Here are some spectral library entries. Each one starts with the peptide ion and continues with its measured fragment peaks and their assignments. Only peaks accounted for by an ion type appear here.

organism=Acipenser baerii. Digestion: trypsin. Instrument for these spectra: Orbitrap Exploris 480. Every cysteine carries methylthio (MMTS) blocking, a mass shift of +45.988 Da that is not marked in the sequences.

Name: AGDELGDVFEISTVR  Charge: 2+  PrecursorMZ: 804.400
<pre>
173.056 | 27 "GD internal"
175.119 | 67 "y1+"
244.093 | 199 "b3+"
302.098 | 66 "GDE internal"
345.141 | 59 "a4+"
358.162 | 37 "DEL internal"
373.136 | 140 "b4+"
415.180 | 38 "GDEL internal"
462.267 | 123 "y4+"
486.221 | 36 "b5+"
575.347 | 119 "y5+"
658.267 | 35 "b7+"
851.466 | 440 "y7+"
950.531 | 268 "y8+"
1065.559 | 204 "y9+"
1104.562 | 33 "y10-H2O+"
1122.579 | 1000 "y10+"
1235.665 | 267 "y11+"
</pre>
Assignment confidence: very high

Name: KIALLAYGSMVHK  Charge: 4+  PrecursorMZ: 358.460
<pre>
101.107 | 27 "a1+"
104.053 | 60 "immonium M"
110.071 | 218 "immonium H"
136.075 | 1000 "immonium Y"
185.128 | 43 "IA internal"
193.097 | 26 "YG-CO internal"
207.113 | 252 "AY-CO internal"
214.191 | 51 "a2+"
221.091 | 45 "YG internal"
235.107 | 26 "AY internal"
237.135 | 65 "VH internal"
242.186 | 17 "b2+"
258.091 | 39 "GSM-H2O internal"
266.161 | 111 "y2-H2O+"
276.101 | 23 "GSM internal"
284.172 | 224 "y2+"
298.212 | 24 "IAL internal"
313.223 | 61 "b3+"
329.669 | 30 "y6++"
383.242 | 64 "y3+"
398.313 | 111 "a4+"
426.308 | 161 "b4+"
514.285 | 52 "y4+"
539.391 | 51 "b5+"
601.312 | 84 "y5+"
640.322 | 42 "y6-H2O+"
658.334 | 263 "y6+"
821.399 | 31 "y7+"
</pre>
Assignment confidence: very high

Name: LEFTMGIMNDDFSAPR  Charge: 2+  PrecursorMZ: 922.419
<pre>
104.052 | 47 "immonium M"
120.080 | 335 "immonium F"
175.117 | 40 "y1+"
215.138 | 195 "a2+"
221.128 | 58 "FT-CO internal"
231.113 | 61 "FT-H2O internal"
243.134 | 413 "b2+"
249.123 | 94 "FT internal"
255.144 | 48 "y2-NH3+"
272.171 | 144 "y2+"
290.114 | 39 "TMG internal"
343.206 | 46 "y3+"
390.202 | 84 "b3+"
437.181 | 37 "FTMG internal"
473.241 | 76 "b4-H2O+"
577.311 | 242 "y5+"
661.296 | 43 "b6-H2O+"
692.337 | 197 "y6+"
807.362 | 107 "y7+"
904.375 | 49 "y8-NH3+"
1052.445 | 880 "y9+"
1165.530 | 234 "y10+"
1222.551 | 1000 "y11+"
1353.593 | 455 "y12+"
1454.632 | 233 "y13+"
1601.697 | 97 "y14+"
</pre>
Assignment confidence: very high